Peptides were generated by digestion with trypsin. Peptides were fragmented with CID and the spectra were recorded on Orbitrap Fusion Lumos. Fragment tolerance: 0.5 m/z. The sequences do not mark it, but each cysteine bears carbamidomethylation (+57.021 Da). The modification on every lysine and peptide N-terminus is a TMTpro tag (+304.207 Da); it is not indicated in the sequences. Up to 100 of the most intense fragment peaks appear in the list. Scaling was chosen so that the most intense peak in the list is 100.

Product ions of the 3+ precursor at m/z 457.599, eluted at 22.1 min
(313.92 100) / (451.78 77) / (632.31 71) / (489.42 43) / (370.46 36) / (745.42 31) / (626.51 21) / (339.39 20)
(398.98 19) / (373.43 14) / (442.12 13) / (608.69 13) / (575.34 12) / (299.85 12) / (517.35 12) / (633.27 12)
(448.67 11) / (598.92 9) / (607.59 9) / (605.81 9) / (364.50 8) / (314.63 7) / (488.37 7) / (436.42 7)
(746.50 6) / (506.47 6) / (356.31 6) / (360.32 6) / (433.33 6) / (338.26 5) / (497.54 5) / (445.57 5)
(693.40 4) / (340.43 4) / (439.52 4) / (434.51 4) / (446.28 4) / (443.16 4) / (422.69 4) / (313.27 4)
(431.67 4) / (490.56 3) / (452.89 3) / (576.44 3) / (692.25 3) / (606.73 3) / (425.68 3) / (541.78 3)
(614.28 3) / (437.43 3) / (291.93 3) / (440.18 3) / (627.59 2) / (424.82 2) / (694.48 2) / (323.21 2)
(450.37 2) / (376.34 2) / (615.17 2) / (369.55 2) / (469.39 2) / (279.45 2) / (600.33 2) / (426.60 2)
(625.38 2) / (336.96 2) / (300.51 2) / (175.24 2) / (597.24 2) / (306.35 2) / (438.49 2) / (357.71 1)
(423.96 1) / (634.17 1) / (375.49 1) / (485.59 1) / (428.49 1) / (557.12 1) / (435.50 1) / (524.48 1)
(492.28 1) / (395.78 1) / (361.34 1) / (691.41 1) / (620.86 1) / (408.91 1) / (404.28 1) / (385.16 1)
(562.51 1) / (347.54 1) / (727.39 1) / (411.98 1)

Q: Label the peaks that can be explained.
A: y3 +ANR = 360.32, y4 +Q = 488.37, y5 +S = 575.34, y6 +G = 632.31, y7 +L = 745.42, y7++ = 373.43, b2 +AL = 489.42, b3 +H = 626.51, b3++ = 313.92, b4++ +L = 370.46, b5++ +G = 398.98, b7++ +SQ = 506.47, b9++ +AN = 598.92, y8++ or b6++ = 442.12, parent-H2O+++ = 451.78, y3 isotope = 361.34, b2 isotope = 490.56, y5 isotope = 576.44, b3 isotope = 627.59, y6 isotope = 633.27, y7 isotope = 746.50

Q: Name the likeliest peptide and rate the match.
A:
1. ALHLGSQANR	almost certain, 99%

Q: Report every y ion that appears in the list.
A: y3, y4, y5, y6 and y7.

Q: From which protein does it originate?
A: Glucose-6-phosphate 1-dehydrogenase (G6PD, P11413), residues 127 to 136.

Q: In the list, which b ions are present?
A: b2, b3, b4, b5, b7 and b9.

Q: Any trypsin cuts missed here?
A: None.